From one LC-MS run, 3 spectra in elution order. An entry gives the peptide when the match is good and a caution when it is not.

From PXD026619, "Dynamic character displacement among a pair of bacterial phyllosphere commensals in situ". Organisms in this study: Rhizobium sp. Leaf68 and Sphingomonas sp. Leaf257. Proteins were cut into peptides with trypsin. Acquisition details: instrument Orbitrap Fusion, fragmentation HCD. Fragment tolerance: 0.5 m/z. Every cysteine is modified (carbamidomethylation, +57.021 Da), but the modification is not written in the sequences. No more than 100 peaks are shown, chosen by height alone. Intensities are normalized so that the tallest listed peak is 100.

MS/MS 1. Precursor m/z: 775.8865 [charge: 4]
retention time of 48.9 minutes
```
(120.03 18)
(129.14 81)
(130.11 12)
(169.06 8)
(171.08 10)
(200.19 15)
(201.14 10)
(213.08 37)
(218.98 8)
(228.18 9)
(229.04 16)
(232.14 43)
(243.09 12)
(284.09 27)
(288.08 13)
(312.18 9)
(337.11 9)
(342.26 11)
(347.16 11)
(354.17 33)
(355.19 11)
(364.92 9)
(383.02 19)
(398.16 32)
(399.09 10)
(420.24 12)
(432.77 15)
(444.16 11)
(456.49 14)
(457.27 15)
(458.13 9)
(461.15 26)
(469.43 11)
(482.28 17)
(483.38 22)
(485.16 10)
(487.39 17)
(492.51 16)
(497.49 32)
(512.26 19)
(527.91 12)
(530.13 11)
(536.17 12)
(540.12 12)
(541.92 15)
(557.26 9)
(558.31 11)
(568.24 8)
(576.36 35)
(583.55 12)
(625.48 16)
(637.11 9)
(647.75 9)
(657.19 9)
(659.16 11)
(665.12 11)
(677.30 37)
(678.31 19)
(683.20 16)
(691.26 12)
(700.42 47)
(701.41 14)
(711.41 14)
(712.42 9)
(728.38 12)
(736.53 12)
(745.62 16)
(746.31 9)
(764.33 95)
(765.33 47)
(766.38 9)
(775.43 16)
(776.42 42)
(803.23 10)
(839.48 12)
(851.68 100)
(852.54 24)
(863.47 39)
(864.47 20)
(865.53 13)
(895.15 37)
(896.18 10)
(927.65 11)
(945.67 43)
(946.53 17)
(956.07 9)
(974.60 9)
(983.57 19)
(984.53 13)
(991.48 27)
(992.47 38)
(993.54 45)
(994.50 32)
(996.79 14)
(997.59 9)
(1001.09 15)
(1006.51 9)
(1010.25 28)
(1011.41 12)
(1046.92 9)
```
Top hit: FAKPAGQPDAVETSPN[Deamidated]GQITVQVSTDNDGR (weak, 55%); else FAKPAGQPDAVETSPNGQITVQVSTDNDGR selected as M+1 (very weak, 25%)
Ion assignments under the best match: 232.14 = y2 | 347.16 = y3 | 444.16 = y4-NH3 or b4 | 461.15 = y4 | 492.51 = b10^2 | 541.92 = b11^2 | 576.36 = y5 | 677.30 = y6 | 678.31 = y6 M+1 | 700.42 = b7 | 701.41 = b7 M+1 | 746.31 = y7-H2O | 764.33 = y7 | 765.33 = y7 M+1 | 851.68 = y16^2 | 863.47 = y8 | 864.47 = y8 M+1 | 895.15 = y17^2 | 945.67 = y18^2 | 983.57 = b10 | 984.53 = b10 M+1 | 991.48 = y9 | 1010.25 = y19^2

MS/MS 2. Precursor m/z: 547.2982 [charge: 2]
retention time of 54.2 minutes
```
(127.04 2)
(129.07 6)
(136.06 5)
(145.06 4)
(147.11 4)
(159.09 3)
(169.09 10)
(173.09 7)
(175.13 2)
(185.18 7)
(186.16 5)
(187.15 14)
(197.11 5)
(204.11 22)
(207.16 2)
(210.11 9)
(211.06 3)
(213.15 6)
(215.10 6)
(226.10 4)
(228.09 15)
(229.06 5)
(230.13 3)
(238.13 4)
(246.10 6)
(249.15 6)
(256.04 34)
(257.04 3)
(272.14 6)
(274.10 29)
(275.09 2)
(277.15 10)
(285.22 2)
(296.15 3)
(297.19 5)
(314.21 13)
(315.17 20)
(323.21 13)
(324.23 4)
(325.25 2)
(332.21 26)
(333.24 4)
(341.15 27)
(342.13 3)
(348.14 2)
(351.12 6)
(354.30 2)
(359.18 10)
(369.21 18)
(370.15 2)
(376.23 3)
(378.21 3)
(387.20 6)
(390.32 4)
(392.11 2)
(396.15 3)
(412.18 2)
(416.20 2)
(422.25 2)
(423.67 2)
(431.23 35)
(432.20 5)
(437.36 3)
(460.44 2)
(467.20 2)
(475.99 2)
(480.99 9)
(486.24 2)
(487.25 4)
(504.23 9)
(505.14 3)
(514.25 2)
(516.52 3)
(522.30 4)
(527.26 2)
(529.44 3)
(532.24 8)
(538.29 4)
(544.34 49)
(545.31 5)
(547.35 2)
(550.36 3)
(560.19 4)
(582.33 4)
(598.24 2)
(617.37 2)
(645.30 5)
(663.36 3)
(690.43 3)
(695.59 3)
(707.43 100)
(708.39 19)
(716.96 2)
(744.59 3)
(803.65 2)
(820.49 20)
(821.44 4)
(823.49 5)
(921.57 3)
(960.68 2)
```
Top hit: N[Deamidated]GTLYLVQGK (very strong, 99%)
Ion assignments: 129.07 = y1-H2O | 136.06 = imm(Y) | 145.06 = a2 | 147.11 = y1 | 173.09 = b2 | 187.15 = y2-NH3 | 204.11 = y2 | 246.10 = a3 | 256.04 = b3-H2O | 274.10 = b3 | 314.21 = y3-H2O | 315.17 = y3-NH3 | 332.21 = y3 | 359.18 = a4 | 369.21 = b4-H2O | 387.20 = b4 | 431.23 = y4 | 432.20 = y4 M+1 | 480.99 = y9-H2O^2 | 532.24 = b5-H2O | 544.34 = y5 | 545.31 = y5 M+1 | 550.36 = b5 | 645.30 = b6-H2O | 663.36 = b6 | 707.43 = y6 | 708.39 = y6 M+1 | 820.49 = y7 | 821.44 = y7 M+1 | 921.57 = y8

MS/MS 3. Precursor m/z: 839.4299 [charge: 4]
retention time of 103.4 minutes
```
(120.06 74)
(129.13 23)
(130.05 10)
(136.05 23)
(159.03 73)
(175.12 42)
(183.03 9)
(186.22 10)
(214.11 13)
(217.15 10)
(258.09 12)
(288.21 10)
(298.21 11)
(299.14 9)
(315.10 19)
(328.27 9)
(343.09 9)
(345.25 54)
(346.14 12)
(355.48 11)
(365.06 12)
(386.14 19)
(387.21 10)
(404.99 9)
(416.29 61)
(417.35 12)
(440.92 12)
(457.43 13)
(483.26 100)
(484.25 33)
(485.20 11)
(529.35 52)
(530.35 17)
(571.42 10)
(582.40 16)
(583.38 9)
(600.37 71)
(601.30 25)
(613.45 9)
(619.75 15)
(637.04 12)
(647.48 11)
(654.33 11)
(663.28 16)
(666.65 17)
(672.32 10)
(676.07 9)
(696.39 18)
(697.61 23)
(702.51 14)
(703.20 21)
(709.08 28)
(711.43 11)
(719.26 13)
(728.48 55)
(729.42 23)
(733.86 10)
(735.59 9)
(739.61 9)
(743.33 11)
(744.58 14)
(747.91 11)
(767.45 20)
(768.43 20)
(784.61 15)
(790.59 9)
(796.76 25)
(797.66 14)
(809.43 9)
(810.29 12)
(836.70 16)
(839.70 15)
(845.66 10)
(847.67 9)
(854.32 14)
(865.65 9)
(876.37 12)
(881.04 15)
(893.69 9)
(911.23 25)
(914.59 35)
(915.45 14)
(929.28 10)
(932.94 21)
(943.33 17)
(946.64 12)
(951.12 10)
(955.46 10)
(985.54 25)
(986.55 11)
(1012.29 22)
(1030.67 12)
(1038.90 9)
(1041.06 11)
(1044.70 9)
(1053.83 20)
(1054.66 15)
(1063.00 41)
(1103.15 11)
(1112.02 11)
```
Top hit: VKANYALNNRADFLN[Deamidated]DSDTVFAWQALAGIR (very weak, 25%); else VKANYALNN[Deamidated]RADFLNDSDTVFAWQALAGIR (very weak, 20%); else VKANYALN[Deamidated]NRADFLNDSDTVFAWQALAGIR (very weak, 20%); else VKANYALNNR[Deamidated]ADFLNDSDTVFAWQALAGIR (very weak, 10%)
Ion assignments under the best match: 120.06 = imm(F) | 136.05 = imm(Y) | 159.03 = imm(W) | 175.12 = y1 | 288.21 = y2 | 345.25 = y3 | 416.29 = y4 | 417.35 = y4 M+1 | 529.35 = y5 | 530.35 = y5 M+1 | 582.40 = y6-H2O | 600.37 = y6 | 601.30 = y6 M+1 | 711.43 = y7-NH3 | 728.48 = y7 | 729.42 = y7 M+1 | 739.61 = b13^2 | 911.23 = b16^2 | 914.59 = y8 | 915.45 = y8 M+1 | 985.54 = y9 | 986.55 = y9 M+1 | 1012.29 = b18^2 | 1063.00 = b19^2 | 1112.02 = b20^2